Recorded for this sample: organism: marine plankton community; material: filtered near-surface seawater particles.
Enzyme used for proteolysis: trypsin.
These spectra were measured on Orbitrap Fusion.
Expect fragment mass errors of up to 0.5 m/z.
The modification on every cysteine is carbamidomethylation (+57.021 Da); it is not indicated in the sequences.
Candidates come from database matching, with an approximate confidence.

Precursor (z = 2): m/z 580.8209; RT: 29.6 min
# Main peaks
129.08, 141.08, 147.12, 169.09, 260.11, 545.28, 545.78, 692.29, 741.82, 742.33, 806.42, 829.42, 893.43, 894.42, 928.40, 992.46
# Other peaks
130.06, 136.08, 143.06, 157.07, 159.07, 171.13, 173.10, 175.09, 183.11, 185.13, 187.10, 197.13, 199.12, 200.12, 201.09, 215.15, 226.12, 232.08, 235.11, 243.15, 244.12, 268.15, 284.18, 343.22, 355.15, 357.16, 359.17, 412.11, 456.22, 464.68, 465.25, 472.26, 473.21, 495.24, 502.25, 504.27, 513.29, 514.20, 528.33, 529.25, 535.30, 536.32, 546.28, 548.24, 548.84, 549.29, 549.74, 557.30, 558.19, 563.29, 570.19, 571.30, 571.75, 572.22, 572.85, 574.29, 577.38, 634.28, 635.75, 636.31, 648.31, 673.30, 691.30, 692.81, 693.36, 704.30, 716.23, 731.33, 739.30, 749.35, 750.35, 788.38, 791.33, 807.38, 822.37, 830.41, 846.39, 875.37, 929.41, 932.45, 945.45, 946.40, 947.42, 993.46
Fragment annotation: 147.12 -> y1 +K | 260.11 -> y2 +I | 577.38 -> y5 +M[Oxidation]GL | 648.31 -> y6 +A | 749.35 -> y7 +T | 806.42 -> y8 +G | 893.43 -> y9 +S | 992.46 -> y10 +V | 545.28 -> y11²⁺ +P | 169.09 -> b2 +AP | 268.15 -> b3 +V | 355.15 -> b4 +S | 412.11 -> b5 +G | 513.29 -> b6 +T | 731.33 -> b8 +AM[Oxidation] | 788.38 -> b9 +G | 129.08 -> y1-H2O | 243.15 -> y2-NH3 | 495.24 -> b6-H2O | 141.08 -> a2 | 571.75 -> p-H2O²⁺ | 807.38 -> y8 M+1 | 894.42 -> y9 M+1 | 993.46 -> y10 M+1
Top hit: APVSGTAM[Oxidation]GLIK
Assignment confidence: 99%
Calculated monoisotopic mass: 1159.6271 Da; Backbone bonds with an ion: 11 of 11; Residues whose order the peaks leave open: none